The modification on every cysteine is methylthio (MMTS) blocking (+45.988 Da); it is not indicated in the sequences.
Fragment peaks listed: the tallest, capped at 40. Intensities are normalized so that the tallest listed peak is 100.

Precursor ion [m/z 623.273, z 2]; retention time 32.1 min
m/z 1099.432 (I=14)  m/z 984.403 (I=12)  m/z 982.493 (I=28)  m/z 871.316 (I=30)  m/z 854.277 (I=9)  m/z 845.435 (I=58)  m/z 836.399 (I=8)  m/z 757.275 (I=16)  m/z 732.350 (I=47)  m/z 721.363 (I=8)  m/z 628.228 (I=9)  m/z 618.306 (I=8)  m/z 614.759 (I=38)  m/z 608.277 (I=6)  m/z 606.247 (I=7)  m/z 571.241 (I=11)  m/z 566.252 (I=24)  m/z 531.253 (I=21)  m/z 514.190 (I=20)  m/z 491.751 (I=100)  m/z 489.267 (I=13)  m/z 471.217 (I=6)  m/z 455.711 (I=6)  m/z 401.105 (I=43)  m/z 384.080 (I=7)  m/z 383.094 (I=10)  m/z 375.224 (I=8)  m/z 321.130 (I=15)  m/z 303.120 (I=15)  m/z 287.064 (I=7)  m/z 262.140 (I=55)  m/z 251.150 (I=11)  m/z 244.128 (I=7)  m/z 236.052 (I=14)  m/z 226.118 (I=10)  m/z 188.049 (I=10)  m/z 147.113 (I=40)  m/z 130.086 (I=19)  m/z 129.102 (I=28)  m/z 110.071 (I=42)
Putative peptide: NCHLNENIDK, confident, 99%
Modified residues: only the fixed ones | Calculated mass: 1244.5278 Da | Neutral mass: 1244.531 Da | Order taken from the database: none
Annotation:
- 110.071: immonium H
- 129.102: y1-H2O
- 130.086: y1-NH3
- 147.113: y1
- 236.052: a2
- 244.128: y2-H2O
- 251.150: internal HL
- 262.140: y2
- 287.064: internal CH
- 375.224: y3
- 383.094: b3-H2O
- 384.080: b3-NH3
- 401.105: b3
- 471.217: internal LNEN
- 489.267: y4
- 491.751: y8++
- 514.190: b4
- 566.252: y9++
- 614.759: p-NH3++
- 618.306: y5
- 628.228: b5
- 732.350: y6
- 757.275: b6
- 845.435: y7
- 871.316: b7
- 982.493: y8
- 984.403: b8
- 1099.432: b9

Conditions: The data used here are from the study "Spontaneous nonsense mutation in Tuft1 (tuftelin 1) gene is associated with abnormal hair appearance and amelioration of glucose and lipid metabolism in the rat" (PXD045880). Taxon: Rattus norvegicus. Experimental condition: strain: BXH6 recombinant inbred; material: liver; genotype: Tuft1 nonsense mutant. Peptides were produced with trypsin as the protease. The instrument was Orbitrap Exploris 480, and the fragmentation method was HCD.